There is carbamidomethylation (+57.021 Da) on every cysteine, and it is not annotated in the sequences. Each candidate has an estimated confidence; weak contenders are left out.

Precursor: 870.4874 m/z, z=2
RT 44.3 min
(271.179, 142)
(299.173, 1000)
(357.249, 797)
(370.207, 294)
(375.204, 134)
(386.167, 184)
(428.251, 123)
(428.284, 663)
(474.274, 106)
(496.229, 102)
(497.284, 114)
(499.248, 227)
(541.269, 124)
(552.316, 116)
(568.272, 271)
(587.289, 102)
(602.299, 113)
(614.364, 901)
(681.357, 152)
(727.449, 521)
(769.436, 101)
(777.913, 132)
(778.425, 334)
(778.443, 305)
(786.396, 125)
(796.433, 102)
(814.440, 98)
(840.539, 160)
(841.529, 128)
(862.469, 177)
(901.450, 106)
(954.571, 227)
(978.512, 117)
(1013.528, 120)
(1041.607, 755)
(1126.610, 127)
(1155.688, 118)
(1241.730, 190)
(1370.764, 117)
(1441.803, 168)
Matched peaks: {"357.249": "y3 +PIK", "428.284": "y4 +A", "614.364": "y5 +W", "727.449": "y6 +I", "840.539": "y7 +I", "954.571": "y8 +N", "1041.607": "y9 +S", "1241.730": "y11 +SL", "1370.764": "y12 +E", "1441.803": "y13 +A", "299.173": "b3 +NAI", "370.207": "b4 +A", "499.248": "b5 +E", "786.396": "b8 +SLS", "1013.528": "b10 +NI", "1126.610": "b11 +I", "769.436": "y14-NH3^2+", "568.272": "b6-H2O", "681.357": "b7-H2O", "271.179": "a3", "428.251": "int(LSNI)"}
Top hit: NAIAESLSNIIWAPIK (very strong)
Modifications: none; Chemical formula: C80H130N20O23; Theoretical neutral mass: 1738.9618 Da; Precursor error: -0.9 ppm; Intensity explained: 73%; Bonds covered: 10 of 15; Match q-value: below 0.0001; Protein: Phosphoribosylformylglycinamidine synthase (purL, A0ABY0LTL3); Location: 660-675; Residues whose order the peaks leave open: N1-I3, S6-L7, P14-K16

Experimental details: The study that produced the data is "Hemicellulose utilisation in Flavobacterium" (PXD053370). This one is from Flavobacterium sp. F52. Experimental condition: material: whole cells; medium: minimal A medium with glucose. The proteins were cleaved with trypsin. MS instrument: Orbitrap Fusion.